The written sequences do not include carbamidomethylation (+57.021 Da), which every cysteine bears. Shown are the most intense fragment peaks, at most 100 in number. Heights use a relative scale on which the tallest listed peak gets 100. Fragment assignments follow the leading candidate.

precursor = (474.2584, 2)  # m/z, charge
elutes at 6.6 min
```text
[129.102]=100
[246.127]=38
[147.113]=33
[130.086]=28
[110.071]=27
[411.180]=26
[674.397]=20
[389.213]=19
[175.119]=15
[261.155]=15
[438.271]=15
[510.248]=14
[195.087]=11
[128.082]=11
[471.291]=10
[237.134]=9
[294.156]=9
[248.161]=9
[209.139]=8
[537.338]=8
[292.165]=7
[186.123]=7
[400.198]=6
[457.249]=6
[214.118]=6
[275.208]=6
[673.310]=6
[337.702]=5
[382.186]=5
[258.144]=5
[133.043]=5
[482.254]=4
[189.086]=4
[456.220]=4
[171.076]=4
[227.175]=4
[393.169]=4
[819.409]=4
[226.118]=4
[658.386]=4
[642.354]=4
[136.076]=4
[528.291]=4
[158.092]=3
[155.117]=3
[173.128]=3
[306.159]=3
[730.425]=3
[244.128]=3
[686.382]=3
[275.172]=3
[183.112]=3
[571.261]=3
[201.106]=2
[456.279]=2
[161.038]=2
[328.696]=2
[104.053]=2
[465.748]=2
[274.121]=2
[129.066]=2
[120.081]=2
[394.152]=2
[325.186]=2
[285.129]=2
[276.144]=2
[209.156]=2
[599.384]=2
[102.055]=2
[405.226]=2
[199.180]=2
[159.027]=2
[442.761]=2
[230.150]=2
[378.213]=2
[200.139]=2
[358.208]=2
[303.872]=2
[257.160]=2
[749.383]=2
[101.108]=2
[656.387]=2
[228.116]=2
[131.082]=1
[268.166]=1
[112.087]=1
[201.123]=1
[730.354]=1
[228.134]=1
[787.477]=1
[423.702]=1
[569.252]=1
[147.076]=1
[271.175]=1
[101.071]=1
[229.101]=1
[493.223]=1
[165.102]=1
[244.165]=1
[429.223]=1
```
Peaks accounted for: y1 +K (147.113), y2 +K (275.208), y3 +Y (438.271), y4 +V (537.338), y5 +H (674.397), y5++ (337.702), y6 +I (787.477), b2 +CI (274.121), b3 +H (411.180), b4 +V (510.248), b5 +Y (673.310), y1-H2O (129.102), y1-NH3 (130.086), b3-H2O (393.169), a1 (133.043), a2 (246.127), a4 (482.254), parent-NH3++ (465.748), int. HVY (400.198), int. HVYK (528.291), imm(K) (101.108), imm(H) (110.071), imm(Y) (136.076)
Best hit: CIHVYKK, 0.99
Modifications: only the fixed ones
Calculated monoisotopic mass: 946.5059 Da
Matched intensity: 56%
Bond coverage: 6 of 6
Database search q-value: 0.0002
Precursor neutral mass: 946.502 Da

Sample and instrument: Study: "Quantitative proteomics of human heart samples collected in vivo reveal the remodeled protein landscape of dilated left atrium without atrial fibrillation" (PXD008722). The analysed material came from Homo sapiens. Sample conditions: material: right atrium biopsy; clinical group: mitral valve regurgitation; fraction: 11. Proteins were proteolysed with trypsin. Mass spectrometer: Q Exactive. Fragmentation method: HCD.